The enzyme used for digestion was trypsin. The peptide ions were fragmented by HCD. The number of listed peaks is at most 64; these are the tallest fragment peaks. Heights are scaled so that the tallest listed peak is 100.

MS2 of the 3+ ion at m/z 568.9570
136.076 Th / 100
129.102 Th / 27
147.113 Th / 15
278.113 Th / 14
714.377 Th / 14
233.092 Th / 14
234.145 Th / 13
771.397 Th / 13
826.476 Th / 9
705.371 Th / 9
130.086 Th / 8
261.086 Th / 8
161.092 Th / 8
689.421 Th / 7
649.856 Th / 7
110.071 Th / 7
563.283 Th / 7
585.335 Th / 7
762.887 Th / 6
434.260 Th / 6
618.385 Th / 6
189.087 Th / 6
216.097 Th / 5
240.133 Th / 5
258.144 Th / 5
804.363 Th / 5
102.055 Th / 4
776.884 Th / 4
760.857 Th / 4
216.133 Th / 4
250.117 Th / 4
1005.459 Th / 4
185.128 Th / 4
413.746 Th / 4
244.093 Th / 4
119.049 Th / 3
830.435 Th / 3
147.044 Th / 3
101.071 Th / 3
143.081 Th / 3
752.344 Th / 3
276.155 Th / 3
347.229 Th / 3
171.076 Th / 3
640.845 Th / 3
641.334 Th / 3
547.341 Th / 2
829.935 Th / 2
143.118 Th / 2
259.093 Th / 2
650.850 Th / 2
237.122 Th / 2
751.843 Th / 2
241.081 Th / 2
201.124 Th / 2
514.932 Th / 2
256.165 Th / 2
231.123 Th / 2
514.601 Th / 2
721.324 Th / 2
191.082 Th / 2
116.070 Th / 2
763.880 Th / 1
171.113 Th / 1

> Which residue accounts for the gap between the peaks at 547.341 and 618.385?
The gap amounts to 71.044; the matching residue is alanine (A) at residue mass 71.037.

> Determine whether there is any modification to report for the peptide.
No modification to report.

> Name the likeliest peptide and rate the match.
YNEESQKHAALSLSK
Confidence: near certain, 99%

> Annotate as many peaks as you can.
101.071,Q immonium
102.055,E immonium
110.071,H immonium
129.102,y1-H2O
130.086,y1-NH3
136.076,Y immonium
143.081,internal AA
147.113,y1
185.128,internal AL
201.124,internal LS
216.097,internal SQ
216.133,y2-H2O
234.145,y2
241.081,internal EE-H2O
244.093,internal NE
250.117,a2
256.165,internal AAL
259.093,internal EE
261.086,b2-NH3
278.113,b2
347.229,y3
413.746,y8 2+
434.260,y4
514.601,y14 3+
514.932,y14 3+ isotope
547.341,y5
563.283,precursor-NH3 3+
585.335,y11 2+
618.385,y6
640.845,y12-H2O 2+
649.856,y12 2+
689.421,y7
705.371,y13-H2O 2+
714.377,y13 2+
762.887,y14-NH3 2+
771.397,y14 2+
826.476,y8